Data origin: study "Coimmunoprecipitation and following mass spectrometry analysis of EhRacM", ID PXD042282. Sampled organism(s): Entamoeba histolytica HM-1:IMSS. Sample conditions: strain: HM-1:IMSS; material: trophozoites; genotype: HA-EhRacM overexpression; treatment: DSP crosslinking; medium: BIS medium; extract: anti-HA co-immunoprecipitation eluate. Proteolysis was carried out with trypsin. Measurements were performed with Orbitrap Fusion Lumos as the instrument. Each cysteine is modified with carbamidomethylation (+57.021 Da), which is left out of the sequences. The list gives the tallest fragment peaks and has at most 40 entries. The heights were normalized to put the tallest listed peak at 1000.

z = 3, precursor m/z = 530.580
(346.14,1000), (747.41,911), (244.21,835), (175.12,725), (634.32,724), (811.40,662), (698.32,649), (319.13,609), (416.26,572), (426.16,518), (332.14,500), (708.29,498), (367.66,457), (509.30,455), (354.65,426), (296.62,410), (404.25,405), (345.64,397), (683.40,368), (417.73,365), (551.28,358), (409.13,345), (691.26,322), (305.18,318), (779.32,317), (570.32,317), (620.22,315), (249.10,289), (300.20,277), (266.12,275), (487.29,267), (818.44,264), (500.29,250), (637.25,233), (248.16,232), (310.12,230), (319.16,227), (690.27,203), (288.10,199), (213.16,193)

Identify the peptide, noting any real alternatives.
- QHCPNAALM[Oxidation]M[Oxidation]VGTK	99%

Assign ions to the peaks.
- 248.16: y(2)
- 305.18: y(3)
- 404.25: y(4)
- 551.28: y(5)
- 698.32: y(6)
- 811.40: y(7)
- 266.12: b(2)
- 426.16: b(3)
- 637.25: b(5)
- 319.13: b(5)++
- 708.29: b(6)
- 354.65: b(6)++
- 779.32: b(7)
- 487.29: y(5)-CH4SO
- 634.32: y(6)-CH4SO
- 747.41: y(7)-CH4SO
- 818.44: y(8)-CH4SO
- 249.10: b(2)-NH3
- 409.13: b(3)-NH3
- 620.22: b(5)-NH3
- 310.12: b(5)-H2O++
- 690.27: b(6)-H2O
- 691.26: b(6)-NH3
- 345.64: b(6)-H2O++
- 346.14: b(6)-NH3++

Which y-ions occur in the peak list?
y2, y3, y4, y5, y6 and y7.